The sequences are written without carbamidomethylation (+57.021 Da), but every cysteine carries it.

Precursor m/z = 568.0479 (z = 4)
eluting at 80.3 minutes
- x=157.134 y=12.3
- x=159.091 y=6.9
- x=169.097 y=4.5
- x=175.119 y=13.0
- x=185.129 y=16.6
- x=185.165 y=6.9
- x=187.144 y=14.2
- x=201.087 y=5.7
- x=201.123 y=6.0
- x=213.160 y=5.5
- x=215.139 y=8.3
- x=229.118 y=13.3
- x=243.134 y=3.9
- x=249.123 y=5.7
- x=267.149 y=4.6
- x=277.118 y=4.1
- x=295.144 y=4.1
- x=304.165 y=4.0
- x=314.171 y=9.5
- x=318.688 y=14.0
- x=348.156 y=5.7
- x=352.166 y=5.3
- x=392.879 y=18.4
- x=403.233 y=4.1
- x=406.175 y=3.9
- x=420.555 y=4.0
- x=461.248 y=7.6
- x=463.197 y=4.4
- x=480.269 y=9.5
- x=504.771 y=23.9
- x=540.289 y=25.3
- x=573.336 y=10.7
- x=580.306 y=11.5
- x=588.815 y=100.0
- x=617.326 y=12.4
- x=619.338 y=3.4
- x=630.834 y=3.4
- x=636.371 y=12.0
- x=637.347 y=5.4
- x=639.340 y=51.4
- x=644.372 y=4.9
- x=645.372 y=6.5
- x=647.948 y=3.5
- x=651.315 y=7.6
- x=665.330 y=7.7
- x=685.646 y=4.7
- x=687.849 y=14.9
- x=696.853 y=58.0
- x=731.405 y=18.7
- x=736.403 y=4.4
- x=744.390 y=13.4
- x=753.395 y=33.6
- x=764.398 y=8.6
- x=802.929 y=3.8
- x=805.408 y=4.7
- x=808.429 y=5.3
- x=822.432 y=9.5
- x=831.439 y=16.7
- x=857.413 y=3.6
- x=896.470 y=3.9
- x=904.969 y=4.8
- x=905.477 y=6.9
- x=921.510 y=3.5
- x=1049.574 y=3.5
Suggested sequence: IAEFFGVLDTPASVADRPHAR
Est. probability: 50%
Could also be: IAEFFGVIDTPASVADRPHAR (confidence 50%)
These differ only by I and L, which have the same mass.
Observed mass: 2268.162 Da
Peak annotations, taking the likeliest candidate:
175.119 y1
480.269 y4
636.371 y5
318.688 y5^2
822.432 y7
921.510 y8
504.771 y9^2
540.289 y10^2
588.815 y11^2
392.879 y11^3
639.340 y12^2
696.853 y13^2
753.395 y14^2
802.929 y15^2
831.439 y16^2
904.969 y17^2
185.129 b2
314.171 b3
665.330 b6
764.398 b7
619.338 y5-17
805.408 y7-17
580.306 y11-17^2
687.849 y13-18^2
744.390 y14-18^2
157.134 a2
736.403 a7
169.097 int PA
185.165 int VL-28
201.087 int AE
201.123 int LD-28
213.160 int VL
229.118 int LD
249.123 int EF-28
267.149 int FF-28
277.118 int EF
295.144 int FF
304.165 int FGV
348.156 int AEF
352.166 int FFG
905.477 y17^2+i

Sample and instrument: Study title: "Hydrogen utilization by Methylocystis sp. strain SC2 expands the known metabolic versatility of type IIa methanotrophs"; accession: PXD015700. Organism(s): Methylocystis hydrogenophila. Protease for the digest: trypsin. Spectra from Q Exactive.